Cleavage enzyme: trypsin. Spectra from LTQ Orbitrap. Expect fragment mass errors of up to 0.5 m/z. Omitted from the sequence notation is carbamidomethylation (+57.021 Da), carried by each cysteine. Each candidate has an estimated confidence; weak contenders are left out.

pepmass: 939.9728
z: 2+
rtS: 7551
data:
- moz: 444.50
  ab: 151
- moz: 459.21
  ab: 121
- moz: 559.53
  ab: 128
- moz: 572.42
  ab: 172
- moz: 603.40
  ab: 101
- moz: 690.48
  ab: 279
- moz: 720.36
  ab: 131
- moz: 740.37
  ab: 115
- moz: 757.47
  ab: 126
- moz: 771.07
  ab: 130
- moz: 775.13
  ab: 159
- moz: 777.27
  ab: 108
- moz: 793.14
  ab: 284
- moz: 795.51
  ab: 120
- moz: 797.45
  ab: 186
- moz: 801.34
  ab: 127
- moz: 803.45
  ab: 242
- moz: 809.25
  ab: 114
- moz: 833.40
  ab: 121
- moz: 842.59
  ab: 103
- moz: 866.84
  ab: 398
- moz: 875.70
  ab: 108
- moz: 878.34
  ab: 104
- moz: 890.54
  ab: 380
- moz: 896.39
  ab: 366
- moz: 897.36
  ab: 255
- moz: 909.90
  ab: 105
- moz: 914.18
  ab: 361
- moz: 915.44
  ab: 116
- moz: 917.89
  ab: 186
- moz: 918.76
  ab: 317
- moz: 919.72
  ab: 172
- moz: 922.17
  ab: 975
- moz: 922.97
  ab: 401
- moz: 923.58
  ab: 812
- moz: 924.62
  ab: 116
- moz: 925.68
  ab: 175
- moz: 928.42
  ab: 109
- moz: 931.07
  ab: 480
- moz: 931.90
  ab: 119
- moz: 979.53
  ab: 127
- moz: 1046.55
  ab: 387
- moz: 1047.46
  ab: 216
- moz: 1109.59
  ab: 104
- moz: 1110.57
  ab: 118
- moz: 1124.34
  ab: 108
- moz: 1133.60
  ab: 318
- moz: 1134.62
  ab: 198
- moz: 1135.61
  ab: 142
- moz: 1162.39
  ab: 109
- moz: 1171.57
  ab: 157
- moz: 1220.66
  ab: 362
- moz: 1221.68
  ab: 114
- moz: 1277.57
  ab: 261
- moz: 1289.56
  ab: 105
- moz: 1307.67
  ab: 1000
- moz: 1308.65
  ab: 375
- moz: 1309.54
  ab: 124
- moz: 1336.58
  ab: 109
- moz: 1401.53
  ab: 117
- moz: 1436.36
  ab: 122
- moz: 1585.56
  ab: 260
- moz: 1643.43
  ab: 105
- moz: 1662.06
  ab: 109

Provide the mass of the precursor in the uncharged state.
Subtract 1.00728 from the m/z and multiply the result by 2: 1877.931 Da.

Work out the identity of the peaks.
ion	m/z
y6	690.48
y7 +I	803.45
y8 +S	890.54
y10 +VG	1046.55
y11 +S	1133.60
y12 +S	1220.66
y13 +S	1307.67
b4	459.21
b8	833.40
b12-H2O	1171.57
precursor-H2O++	931.07
y10 M+1	1047.46
y11 M+1	1134.62
y12 M+1	1221.68
y13 M+1	1308.65

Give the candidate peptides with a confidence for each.
LDDDISSSVGSIMDLLAK
Chance of being right: 99%